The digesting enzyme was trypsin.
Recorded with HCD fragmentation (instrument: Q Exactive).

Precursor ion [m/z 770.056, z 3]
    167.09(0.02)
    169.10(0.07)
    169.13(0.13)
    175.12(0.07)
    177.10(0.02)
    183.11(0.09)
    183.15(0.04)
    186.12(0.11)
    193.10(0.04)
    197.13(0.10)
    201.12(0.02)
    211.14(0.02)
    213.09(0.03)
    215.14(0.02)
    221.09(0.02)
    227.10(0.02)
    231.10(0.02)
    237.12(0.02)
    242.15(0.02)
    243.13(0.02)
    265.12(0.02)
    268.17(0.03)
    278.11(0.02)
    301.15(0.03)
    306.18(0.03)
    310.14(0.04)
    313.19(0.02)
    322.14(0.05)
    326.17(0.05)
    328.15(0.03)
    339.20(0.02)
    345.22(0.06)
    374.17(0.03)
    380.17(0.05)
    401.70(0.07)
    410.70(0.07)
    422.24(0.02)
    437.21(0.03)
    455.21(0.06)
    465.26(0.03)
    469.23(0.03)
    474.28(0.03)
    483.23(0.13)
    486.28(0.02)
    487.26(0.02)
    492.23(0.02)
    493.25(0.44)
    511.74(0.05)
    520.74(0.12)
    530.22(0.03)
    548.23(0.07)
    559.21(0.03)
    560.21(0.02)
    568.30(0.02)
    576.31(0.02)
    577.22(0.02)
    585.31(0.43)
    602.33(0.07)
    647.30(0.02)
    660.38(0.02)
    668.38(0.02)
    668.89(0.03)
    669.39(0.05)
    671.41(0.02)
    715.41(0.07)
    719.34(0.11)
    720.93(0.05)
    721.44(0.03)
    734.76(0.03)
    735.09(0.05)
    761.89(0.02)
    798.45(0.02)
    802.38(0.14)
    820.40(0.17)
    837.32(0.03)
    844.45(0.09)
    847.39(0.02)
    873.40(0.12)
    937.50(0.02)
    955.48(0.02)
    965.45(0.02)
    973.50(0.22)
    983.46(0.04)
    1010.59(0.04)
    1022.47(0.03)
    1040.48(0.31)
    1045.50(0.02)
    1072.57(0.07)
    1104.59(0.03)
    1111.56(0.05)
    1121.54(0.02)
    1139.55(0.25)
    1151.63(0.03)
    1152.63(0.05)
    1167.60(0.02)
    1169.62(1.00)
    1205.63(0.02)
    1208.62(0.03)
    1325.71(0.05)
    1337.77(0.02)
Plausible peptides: {"H[Carbamidomethyl]GGAIPETYGVPVEEIQEGIR": 0.45, "[Carbamidomethyl]-HGGAIPETYGVPVEEIQEGIR": 0.30}
Observed mass: 2307.146 Da
Fragment assignments for the first candidate:
167.09,a1
169.13,internal VP-CO
175.12,y1
183.15,internal IP-CO
193.10,internal YG-CO
197.13,internal VP
211.14,internal IP
213.09,internal ET-H2O
215.14,internal EI-CO
221.09,internal YG
227.10,internal PE
231.10,internal ET
237.12,internal TY-CO
242.15,internal IQ
243.13,internal EI
265.12,internal TY
310.14,internal PET-H2O
322.14,internal TYG
326.17,internal PVE
328.15,internal PET
339.20,internal GAIP
345.22,y3
380.17,b4
401.70,b8-H2O++
410.70,b8++
455.21,internal PVEE
465.26,a5
483.23,b9-H2O++
492.23,b9++
493.25,b5
511.74,b10-H2O++
520.74,b10++
548.23,internal PETYG
568.30,internal PVEEI
576.31,y10-H2O++
585.31,y10++
602.33,y5
715.41,y6
719.34,b7
802.38,b8-H2O
820.40,b8
844.45,y7
965.45,b9-H2O
973.50,y8
983.46,b9
1022.47,b10-H2O
1040.48,b10
1072.57,y9
1111.56,a11
1121.54,b11-H2O
1139.55,b11
1169.62,y10
1325.71,y12